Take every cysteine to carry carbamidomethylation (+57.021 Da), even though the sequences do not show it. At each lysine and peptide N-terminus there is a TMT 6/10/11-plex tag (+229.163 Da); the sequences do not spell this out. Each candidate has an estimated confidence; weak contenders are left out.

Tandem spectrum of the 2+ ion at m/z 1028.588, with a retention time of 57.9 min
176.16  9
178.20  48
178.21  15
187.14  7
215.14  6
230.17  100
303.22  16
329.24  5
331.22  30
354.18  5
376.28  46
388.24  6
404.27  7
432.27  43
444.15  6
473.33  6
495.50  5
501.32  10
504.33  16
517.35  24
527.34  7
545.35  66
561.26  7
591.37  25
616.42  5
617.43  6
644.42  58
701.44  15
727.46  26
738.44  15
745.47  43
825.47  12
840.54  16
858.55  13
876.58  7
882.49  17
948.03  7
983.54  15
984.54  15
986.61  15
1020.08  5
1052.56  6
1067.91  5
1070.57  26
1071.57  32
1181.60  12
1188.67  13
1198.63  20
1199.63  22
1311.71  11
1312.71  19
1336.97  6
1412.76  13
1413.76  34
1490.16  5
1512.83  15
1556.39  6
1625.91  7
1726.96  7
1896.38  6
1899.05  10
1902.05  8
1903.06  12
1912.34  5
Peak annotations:
187.14  internal TL-CO
215.14  internal TL
230.17  tag ion
303.22  a1
331.22  b1
376.28  y1
404.27  a2
432.27  b2
504.33  y2
517.35  a3
527.34  b3-H2O
545.35  b3
591.37  y3
616.42  a4
644.42  b4
727.46  b5-H2O
738.44  y4
745.47  b5
825.47  y5
840.54  b6-H2O
858.55  b6
882.49  y6
983.54  y7
984.54  y7 isotope
986.61  b7
1020.08  precursor-NH3 2+
1052.56  y8-H2O
1070.57  y8
1071.57  y8 isotope
1181.60  y9-NH3
1198.63  y9
1199.63  y9 isotope
1311.71  y10
1412.76  y11
Likeliest peptide: TTLVTIQSTGSFSQK
Certainty: 99%
Modifications: only the fixed ones; Molecular formula: C85[13C]8H156N20[15N]2O29; Theoretical neutral mass: 2055.1618 Da; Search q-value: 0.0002; Protein: Murinoglobulin-1 (Mug1, P28665); Residues: 1277-1291; Protein's organism: Mus musculus; Precursor neutral mass: 2055.161 Da; Order not shown by the fragments: none

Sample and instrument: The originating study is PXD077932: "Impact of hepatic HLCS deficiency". Organism: Mus musculus. Sample conditions: run type: fraction series; material: liver; genotype: Hlcs floxed; time: 24 h fasted; tmt mix: eGFP-injected control and iCre-injected Hlcs liver knockout; fraction: 12. Digest: trypsin. Fragment spectra were generated by HCD and measured on Orbitrap Fusion Lumos.